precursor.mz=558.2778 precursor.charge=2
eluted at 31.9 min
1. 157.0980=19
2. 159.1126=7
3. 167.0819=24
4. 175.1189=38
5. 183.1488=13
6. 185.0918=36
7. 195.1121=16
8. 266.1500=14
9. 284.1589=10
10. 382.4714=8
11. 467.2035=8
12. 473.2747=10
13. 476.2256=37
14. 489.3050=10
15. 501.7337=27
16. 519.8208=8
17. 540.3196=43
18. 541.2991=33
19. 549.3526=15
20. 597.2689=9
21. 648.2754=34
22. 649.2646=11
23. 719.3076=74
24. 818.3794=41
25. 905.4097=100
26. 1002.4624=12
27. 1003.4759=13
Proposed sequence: IPSVAGDWDR
ID confidence: very high
Not ruled out: none
Molecular formula: C49H74N14O16 | Calculated monoisotopic mass: 1114.5407 Da | Precursor mass error: +0.3 ppm | Explained intensity: 72% | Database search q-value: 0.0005 | Peptide ends: one end was not made by the enzyme | Residues the ladder does not order: G6-D7, W8-D9
Matched peaks: 175.1189 is y1, 476.2256 is y3, 648.2754 is y5, 719.3076 is y6, 818.3794 is y7, 905.4097 is y8, 1002.4624 is y9, 501.7337 is y9++, 183.1488 is a2, 157.0980 is PS-CO internal, 167.0819 is PS-H2O internal, 185.0918 is PS internal, 266.1500 is PSV-H2O internal, 284.1589 is PSV internal

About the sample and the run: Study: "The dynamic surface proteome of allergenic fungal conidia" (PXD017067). Sample details: material: resting conidia. Digestion enzyme: trypsin. Tandem mass spectra were obtained on Q Exactive.